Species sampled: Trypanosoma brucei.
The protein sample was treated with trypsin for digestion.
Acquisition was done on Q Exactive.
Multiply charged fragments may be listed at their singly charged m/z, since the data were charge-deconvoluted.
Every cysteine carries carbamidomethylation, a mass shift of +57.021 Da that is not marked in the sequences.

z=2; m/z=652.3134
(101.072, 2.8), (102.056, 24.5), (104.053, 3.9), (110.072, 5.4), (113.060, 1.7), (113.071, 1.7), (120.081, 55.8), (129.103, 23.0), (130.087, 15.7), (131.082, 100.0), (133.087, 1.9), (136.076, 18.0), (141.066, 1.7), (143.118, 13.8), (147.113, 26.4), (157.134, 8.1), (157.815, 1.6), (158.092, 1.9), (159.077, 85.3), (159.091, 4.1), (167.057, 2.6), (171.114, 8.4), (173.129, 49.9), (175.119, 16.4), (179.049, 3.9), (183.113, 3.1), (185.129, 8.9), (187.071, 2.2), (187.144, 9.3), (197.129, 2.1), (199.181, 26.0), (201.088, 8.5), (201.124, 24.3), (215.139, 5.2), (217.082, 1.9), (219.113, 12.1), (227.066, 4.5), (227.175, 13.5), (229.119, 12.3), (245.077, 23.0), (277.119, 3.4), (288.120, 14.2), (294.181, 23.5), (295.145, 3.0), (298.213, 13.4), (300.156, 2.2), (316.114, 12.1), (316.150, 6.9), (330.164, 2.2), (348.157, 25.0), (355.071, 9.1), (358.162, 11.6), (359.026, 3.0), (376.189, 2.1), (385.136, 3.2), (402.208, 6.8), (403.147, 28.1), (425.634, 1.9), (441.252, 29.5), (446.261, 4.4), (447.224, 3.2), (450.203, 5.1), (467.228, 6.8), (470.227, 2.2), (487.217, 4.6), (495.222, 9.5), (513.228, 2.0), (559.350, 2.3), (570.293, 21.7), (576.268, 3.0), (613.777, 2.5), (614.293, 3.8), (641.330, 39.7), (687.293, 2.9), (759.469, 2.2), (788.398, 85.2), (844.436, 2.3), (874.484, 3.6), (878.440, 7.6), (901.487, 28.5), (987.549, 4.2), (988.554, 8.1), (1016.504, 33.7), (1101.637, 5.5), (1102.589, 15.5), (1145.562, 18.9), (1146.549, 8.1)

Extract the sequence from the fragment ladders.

The precursor ion at m/z 652.3134 carries charge 2+, so its neutral mass is 1302.612 Da.

y ions: C-terminus first, starting mass water plus a proton (19.018):
y1 147.113: +128.095 = K
y2 294.181: +147.068 = F
y3 441.252: +147.071 = F
y4 570.293: +129.041 = E
y5 641.330: +71.037 = A
y6 788.398: +147.068 = F
y7 901.487: +113.089 = L/I
y8 1016.504: +115.017 = D
y9 1145.562: +129.058 = E
From the end of the y ladder to the whole peptide (MH+): 158.06 = a gap that could be A + S, or G + T

b ions read from the N-terminal end; the starting point is a proton (1.007):
b2 159.077: +158.070 = a gap that could be A + S, or G + T
b3 288.120: +129.043 = E
b4 403.147: +115.027 = D

What the steps support is [gap 158.070]EDLFAEFFK; they leave the rest open. Each L may be isoleucine.

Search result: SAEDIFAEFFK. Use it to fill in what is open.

SA accounts for the 158.070 gap (calc. 158.069).
Calculated mass 1302.613 Da; observed 1302.612 Da.

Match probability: 99%
Fragment annotation: 102.06 is imm(E), 120.08 is imm(F), 129.10 is y1-H2O, 130.09 is y1-NH3, 131.08 is a2, 141.07 is b2-H2O, 147.11 is y1, 159.08 is b2, 201.09 is int AE, 201.12 is int DI-CO, 217.08 is int ED-CO, 219.11 is int FA, 227.07 is int ED-H2O, 229.12 is int DI, 245.08 is int ED, 277.12 is int EF, 288.12 is b3, 294.18 is y2, 295.15 is int FF, 316.11 is int AED, 348.16 is int FAE, 358.16 is int EDI, 376.19 is int DIF, 385.14 is b4-H2O, 403.15 is b4, 441.25 is y3, 447.22 is int DIFA, 495.22 is int FAEF, 570.29 is y4, 641.33 is y5, 788.40 is y6, 901.49 is y7, 1016.50 is y8, 1145.56 is y9